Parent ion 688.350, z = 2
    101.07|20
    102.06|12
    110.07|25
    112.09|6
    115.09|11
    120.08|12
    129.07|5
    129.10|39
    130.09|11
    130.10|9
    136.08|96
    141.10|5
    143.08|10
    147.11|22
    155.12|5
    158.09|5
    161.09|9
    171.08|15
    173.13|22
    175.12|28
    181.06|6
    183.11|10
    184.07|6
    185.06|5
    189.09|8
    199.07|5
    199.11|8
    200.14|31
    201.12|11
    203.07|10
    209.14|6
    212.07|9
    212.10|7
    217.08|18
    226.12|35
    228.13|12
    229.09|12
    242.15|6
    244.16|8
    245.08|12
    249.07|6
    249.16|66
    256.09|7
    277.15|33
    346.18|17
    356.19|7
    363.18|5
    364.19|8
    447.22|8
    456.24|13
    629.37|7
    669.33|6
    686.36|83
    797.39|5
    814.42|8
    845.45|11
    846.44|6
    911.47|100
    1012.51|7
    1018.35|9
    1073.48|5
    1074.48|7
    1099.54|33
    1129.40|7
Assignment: YLSTPQPSNNVR
ID confidence: 0.99
Modified residues: none | Elemental formula: C59H94N18O20 | Monoisotopic mass: 1374.6892 Da | Bonds covered: 6 of 11 | Precursor neutral mass: 1374.685 Da | Order not fixed by the main ion series: Y1-L2, P7-V11
Fragment ions:
    101.07|20 (immonium Q)
    102.06|12 (n/a)
    110.07|25 (n/a)
    112.09|6 (immonium R-NH3)
    115.09|11 (n/a)
    120.08|12 (n/a)
    129.07|5 (n/a)
    129.10|39 (n/a)
    130.09|11 (n/a)
    130.10|9 (n/a)
    136.08|96 (immonium Y)
    141.10|5 (n/a)
    143.08|10 (n/a)
    147.11|22 (n/a)
    155.12|5 (n/a)
    158.09|5 (y1-NH3)
    161.09|9 (int ST-CO)
    171.08|15 (int ST-H2O)
    173.13|22 (int LS-CO)
    175.12|28 (y1)
    181.06|6 (n/a)
    183.11|10 (int LS-H2O)
    184.07|6 (n/a)
    185.06|5 (n/a)
    189.09|8 (int ST)
    199.07|5 (n/a)
    199.11|8 (int TP)
    200.14|31 (n/a)
    201.12|11 (int LS)
    203.07|10 (n/a)
    209.14|6 (n/a)
    212.07|9 (n/a)
    212.10|7 (n/a)
    217.08|18 (n/a)
    226.12|35 (int PQ)
    228.13|12 (n/a)
    229.09|12 (int NN)
    242.15|6 (n/a)
    244.16|8 (n/a)
    245.08|12 (n/a)
    249.07|6 (n/a)
    249.16|66 (a2)
    256.09|7 (n/a)
    277.15|33 (b2)
    346.18|17 (b3-H2O)
    356.19|7 (n/a)
    363.18|5 (n/a)
    364.19|8 (b3)
    447.22|8 (b4-H2O)
    456.24|13 (y8++)
    629.37|7 (n/a)
    669.33|6 (y6-NH3)
    686.36|83 (y6)
    797.39|5 (y7-NH3)
    814.42|8 (y7)
    845.45|11 (n/a)
    846.44|6 (n/a)
    911.47|100 (y8)
    1012.51|7 (y9)
    1018.35|9 (n/a)
    1073.48|5 (n/a)
    1074.48|7 (n/a)
    1099.54|33 (y10)
    1129.40|7 (n/a)

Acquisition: The origin of the sample is Drosophila melanogaster. The peptides result from digestion with trypsin. The peptide ions were fragmented by HCD; the mass spectrometer was Q Exactive.